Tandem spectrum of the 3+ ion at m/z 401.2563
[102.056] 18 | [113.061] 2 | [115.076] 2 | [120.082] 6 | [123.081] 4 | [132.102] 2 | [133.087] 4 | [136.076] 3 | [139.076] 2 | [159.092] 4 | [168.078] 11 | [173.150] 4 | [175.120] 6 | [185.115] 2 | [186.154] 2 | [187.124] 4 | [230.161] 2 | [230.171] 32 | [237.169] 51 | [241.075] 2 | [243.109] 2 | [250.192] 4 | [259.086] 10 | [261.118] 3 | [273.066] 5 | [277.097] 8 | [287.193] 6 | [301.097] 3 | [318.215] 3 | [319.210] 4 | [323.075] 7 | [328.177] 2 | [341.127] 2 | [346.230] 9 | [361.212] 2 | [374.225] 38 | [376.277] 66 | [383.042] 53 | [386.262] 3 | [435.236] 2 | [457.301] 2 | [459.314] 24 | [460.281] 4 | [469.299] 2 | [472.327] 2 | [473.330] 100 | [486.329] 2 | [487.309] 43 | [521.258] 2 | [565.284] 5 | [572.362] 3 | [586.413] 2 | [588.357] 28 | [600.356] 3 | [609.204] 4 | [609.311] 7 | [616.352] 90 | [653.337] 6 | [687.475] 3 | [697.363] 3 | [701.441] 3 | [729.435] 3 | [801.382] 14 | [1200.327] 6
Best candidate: [+229.1629]-GSIELPK[+229.1629] [99%]
PTMs: a TMT 6/10/11-plex tag on the N-terminus and a TMT 6/10/11-plex tag on K7; Chemical formula: C49[13C]8H98N10[15N]2O15; Mass error: -1.1 ppm; Cleavages seen: 6 of 6; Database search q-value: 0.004; Protein: Elongation factor Tu (tuf1, Q0K5Z9); Neutral mass: 1200.747 Da; Cleavage: one end was not made by the enzyme
Ion assignments: y(1) 376.277, y(2) 473.330, y(2)²⁺ 237.169, y(3) 586.413, b(1) 287.193, b(2) 374.225, b(3) 487.309, b(4) 616.352, b(5) 729.435, b(3)-H2O 469.299, a(2) 346.230, a(3) 459.314, a(4) 588.357, a(5) 701.441, immonium E 102.056, tag ion 230.171

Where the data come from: Organism of origin: Cupriavidus necator H16. Sample details: strain: H16; material: cells. Cleavage enzyme: trypsin. Recorded on Q Exactive. These are deconvoluted peaks, so an ion of higher charge, the precursor included, can appear at its 1+ m/z.